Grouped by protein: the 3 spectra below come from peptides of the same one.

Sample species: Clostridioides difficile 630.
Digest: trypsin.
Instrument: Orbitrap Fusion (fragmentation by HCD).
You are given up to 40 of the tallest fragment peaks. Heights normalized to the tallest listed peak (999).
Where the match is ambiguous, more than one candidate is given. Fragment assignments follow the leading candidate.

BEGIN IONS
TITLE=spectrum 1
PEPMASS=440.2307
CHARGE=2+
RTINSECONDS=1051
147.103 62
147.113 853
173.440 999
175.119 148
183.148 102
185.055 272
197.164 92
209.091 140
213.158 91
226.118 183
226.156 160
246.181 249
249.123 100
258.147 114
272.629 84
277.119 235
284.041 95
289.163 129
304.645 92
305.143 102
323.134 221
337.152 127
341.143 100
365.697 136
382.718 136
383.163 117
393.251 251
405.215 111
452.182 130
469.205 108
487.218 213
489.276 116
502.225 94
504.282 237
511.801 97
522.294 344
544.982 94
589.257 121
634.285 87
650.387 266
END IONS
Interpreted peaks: 147.113 -> y1; 522.294 -> y4; 650.387 -> y5; 393.251 -> y3; 246.181 -> y2; 504.282 -> y4-H2O; 487.218 -> b4; 382.718 -> y6 2+; 405.215 -> KEF internal; 469.205 -> b4-H2O; 341.143 -> b3-NH3; 634.285 -> b5
Shortlist:
#1 DNKEFVK (almost certain, 99%)

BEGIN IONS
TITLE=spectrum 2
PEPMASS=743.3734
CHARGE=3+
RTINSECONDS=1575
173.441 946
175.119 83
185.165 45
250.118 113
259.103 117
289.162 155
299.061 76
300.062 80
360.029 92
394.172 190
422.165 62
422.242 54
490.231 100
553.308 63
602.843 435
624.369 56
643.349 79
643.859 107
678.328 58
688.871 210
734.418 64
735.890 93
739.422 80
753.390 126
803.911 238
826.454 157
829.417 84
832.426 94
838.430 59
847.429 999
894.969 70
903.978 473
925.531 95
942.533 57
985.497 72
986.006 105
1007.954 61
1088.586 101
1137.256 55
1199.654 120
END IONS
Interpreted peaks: 847.429 -> y15 2+; 903.978 -> y16 2+; 602.843 -> y10 2+; 803.911 -> y14 2+; 688.871 -> y12 2+; 394.172 -> a4; 826.454 -> y7-NH3; 753.390 -> y13 2+; 259.103 -> b3; 986.006 -> y17 2+ M+1; 1088.586 -> y9-NH3; 925.531 -> y8-NH3; 175.119 -> y1; 739.422 -> y6-NH3; 985.497 -> y17 2+; 894.969 -> y16-H2O 2+; 553.308 -> y9 2+; 422.165 -> b4; 838.430 -> y15-H2O 2+; 942.533 -> y8; 422.242 -> y7 2+
Shortlist:
#1 GSNYLSTEGDVYVSPSQIRR (almost certain, 99%)

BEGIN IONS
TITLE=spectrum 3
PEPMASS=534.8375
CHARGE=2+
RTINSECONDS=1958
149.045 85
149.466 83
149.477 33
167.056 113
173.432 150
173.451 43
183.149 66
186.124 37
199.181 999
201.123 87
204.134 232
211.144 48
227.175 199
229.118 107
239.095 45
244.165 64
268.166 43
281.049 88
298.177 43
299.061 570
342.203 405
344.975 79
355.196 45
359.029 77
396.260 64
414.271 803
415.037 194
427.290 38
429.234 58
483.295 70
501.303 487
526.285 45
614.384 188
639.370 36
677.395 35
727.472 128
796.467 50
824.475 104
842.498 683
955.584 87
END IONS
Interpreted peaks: 199.181 -> a2; 414.271 -> y4; 842.498 -> y8; 501.303 -> y5; 342.203 -> b3; 204.134 -> y2; 227.175 -> b2; 614.384 -> y6; 727.472 -> y7; 229.118 -> ID internal; 201.123 -> IS internal; 955.584 -> y9; 483.295 -> y5-H2O; 183.149 -> PI-CO internal; 396.260 -> y4-H2O; 429.234 -> DLIS internal; 211.144 -> PI internal; 355.196 -> SPIG internal; 298.177 -> ISP internal; 268.166 -> PIG internal; 186.124 -> y2-H2O
Shortlist:
#1 IIDLISPIGK (almost certain, 99%)

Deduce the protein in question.
Transcription termination factor Rho (rho, Q180Y6).

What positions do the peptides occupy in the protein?
GSNYLSTEGDVYVSPSQIRR (182-201), IIDLISPIGK (271-280), DNKEFVK (518-524).

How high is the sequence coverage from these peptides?
Residues covered: 37; residues in the protein: 529; coverage: 7%.